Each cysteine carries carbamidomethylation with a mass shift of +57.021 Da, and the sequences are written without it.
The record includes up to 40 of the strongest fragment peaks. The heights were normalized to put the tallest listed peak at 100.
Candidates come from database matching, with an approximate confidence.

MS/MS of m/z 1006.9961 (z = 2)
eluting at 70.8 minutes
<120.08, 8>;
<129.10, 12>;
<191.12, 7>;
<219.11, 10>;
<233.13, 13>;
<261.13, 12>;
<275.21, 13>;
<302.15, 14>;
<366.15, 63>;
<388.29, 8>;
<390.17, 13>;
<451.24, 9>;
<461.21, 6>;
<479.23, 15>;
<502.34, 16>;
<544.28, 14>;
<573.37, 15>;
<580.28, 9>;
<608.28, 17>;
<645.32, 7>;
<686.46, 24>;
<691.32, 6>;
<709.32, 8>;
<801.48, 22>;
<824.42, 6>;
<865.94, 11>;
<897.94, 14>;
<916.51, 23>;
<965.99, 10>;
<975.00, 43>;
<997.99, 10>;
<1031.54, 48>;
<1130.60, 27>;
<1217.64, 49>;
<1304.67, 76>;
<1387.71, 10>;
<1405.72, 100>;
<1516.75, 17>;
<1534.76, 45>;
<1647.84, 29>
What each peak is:
275.21  y2 +KK
388.29  y3 +L
502.34  y4 +N
573.37  y5 +A
686.46  y6 +L
801.48  y7 +D
916.51  y8 +D
1031.54  y9 +D
1130.60  y10 +V
1217.64  y11 +S
1304.67  y12 +S
1405.72  y13 +T
1534.76  y14 +E
1647.84  y15 +L
824.42  y15(2+)
897.94  y16(2+) +M[Oxidation]
219.11  b2 +FA
366.15  b3 +M[Oxidation]
479.23  b4 +L
608.28  b5 +E
709.32  b6 +T
129.10  y1-H2O
1387.71  y13-H2O
1516.75  y14-H2O
865.94  y16-CH4SO(2+)
302.15  b3-CH4SO
544.28  b5-CH4SO
645.32  b6-CH4SO
691.32  b6-H2O
191.12  a2
451.24  a4
580.28  a5
975.00  prec-CH4SO(2+)
997.99  prec-H2O(2+)
233.13  int. M[Oxidation]L-CO
261.13  int. M[Oxidation]L
390.17  int. M[Oxidation]LE
461.21  int. AM[Oxidation]LE
120.08  imm F
Peptide: FAM[Oxidation]LETSSVDDDLANLKK
Certainty: 99%
Also possible: -
Modifications: oxidation on M3; Calculated mass: 2011.9772 Da; Bonds covered: 15 of 17; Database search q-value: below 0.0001; Source protein: Membrane-associated protein VIPP1, chloroplastic (VIPP1, Q03943)

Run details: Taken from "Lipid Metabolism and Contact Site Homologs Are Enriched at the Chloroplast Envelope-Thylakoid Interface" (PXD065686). The sample under study is from Lathyrus oleraceus. Conditions of this sample: material: chloroplast membrane fraction; extract: sucrose gradient membrane fraction, in-gel tryptic digest. Protease for the digest: trypsin. MS used: Orbitrap Eclipse.